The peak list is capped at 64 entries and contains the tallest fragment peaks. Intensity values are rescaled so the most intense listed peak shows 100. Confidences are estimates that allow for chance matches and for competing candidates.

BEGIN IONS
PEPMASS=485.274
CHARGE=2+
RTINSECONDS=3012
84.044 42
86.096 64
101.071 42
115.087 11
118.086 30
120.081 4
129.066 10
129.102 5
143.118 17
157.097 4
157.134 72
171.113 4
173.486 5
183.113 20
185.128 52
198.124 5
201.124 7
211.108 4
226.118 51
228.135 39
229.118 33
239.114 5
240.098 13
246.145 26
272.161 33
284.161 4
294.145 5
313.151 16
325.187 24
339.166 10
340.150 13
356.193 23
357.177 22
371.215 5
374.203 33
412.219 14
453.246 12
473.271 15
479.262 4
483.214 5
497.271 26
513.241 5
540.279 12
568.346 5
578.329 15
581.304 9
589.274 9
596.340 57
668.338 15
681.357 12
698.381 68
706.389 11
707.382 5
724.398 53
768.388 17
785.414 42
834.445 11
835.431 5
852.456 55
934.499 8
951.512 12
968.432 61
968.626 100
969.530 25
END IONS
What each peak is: {"118.086": "y1", "246.145": "y2", "374.203": "y3", "473.271": "y4", "698.381": "y6", "785.414": "y7", "185.128": "b2", "272.161": "b3", "497.271": "b5", "596.340": "b6", "724.398": "b7", "852.456": "b8", "228.135": "y2-H2O", "229.118": "y2-NH3", "356.193": "y3-H2O", "357.177": "y3-NH3", "681.357": "y6-NH3", "768.388": "y7-NH3", "479.262": "b5-H2O", "578.329": "b6-H2O", "706.389": "b7-H2O", "834.445": "b8-H2O", "835.431": "b8-NH3", "157.134": "a2", "568.346": "a6", "969.530": "parent", "183.113": "internal-LS-H2O", "198.124": "internal-PQ-CO", "201.124": "internal-LS", "226.118": "internal-PQ", "313.151": "internal-SPQ", "325.187": "internal-PQV", "412.219": "internal-SPQV", "453.246": "internal-PQVQ", "581.304": "internal-PQVQQ", "84.044": "Imm-Q-NH3", "86.096": "Imm-L/I", "101.071": "Imm-Q"}
Best candidate: ALSPQVQQV
Reliability: 99%
Lower-ranked matches: -
PTMs: none
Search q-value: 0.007
Source protein: Spectrin beta chain, non-erythrocytic 2 (SPTBN2, O15020)
Species: Homo sapiens
Measured neutral mass: 968.533 Da
Order taken from the database: A1-L2, P4-Q5

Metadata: Organism of origin: Homo sapiens. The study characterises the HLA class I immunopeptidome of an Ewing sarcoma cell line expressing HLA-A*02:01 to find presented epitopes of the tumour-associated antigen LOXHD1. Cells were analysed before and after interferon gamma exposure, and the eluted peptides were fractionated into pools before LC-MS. The sample: run type: fraction series; strain: SK-N-MC expressing HLA-A*02:01; material: cells; health: Ewing sarcoma; treatment: untreated; extract: HLA class I peptides (bb7.2 immunoprecipitation); fraction: 3. Keep in mind that nobody digested this sample with a protease before measuring it. Tandem mass spectra were obtained on Orbitrap Fusion.